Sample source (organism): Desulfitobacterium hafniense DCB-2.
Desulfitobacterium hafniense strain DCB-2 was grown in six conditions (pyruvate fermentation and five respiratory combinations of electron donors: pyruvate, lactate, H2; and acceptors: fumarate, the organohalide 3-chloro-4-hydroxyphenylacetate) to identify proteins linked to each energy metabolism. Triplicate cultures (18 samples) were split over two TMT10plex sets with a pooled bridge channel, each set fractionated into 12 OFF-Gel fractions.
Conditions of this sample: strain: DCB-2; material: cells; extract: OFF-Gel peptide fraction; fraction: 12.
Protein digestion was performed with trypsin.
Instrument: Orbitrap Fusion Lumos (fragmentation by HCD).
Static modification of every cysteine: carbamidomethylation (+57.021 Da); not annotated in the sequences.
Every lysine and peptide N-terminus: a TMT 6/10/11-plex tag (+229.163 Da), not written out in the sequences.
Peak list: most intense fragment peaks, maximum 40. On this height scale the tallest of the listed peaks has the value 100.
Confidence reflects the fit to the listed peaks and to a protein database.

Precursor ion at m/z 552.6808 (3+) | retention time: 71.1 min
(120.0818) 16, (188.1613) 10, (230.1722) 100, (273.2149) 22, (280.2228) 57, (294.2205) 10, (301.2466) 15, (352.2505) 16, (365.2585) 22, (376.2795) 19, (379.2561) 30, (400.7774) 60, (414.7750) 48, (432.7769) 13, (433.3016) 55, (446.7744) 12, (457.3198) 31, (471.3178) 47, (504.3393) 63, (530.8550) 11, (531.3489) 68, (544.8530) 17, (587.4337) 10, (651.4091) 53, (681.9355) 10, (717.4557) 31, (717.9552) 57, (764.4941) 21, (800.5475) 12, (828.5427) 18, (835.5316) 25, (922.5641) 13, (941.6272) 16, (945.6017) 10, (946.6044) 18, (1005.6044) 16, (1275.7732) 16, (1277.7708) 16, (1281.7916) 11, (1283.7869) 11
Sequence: KM[Oxidation]SALFAGK - confident, 99%
Modified residues: oxidation on M2 | Elemental formula: C67[13C]12H133N14[15N]3O18S | Calculated mass: 1655.0049 Da | Precursor mass error: +9.5 ppm | Protein: Hydrogen:quinone oxidoreductase (Dhaf_2742, B8FWF6) | Residues: 186-194 | Taxon: Desulfitobacterium hafniense | Precursor neutral mass: 1655.021 Da | Residues whose order the peaks leave open: none
Annotation: 120.08: imm(F), 230.17: intact tag, 294.22: b1++, 376.28: y1, 433.30: y2, 446.77: b4++, 504.34: y3, 531.35: precursor-CH4SO+++, 587.43: b1, 651.41: y4, 764.49: y5, 828.54: b4-CH4SO, 835.53: y6, 922.56: y7, 941.63: b5-CH4SO, 1005.60: y8-CH4SO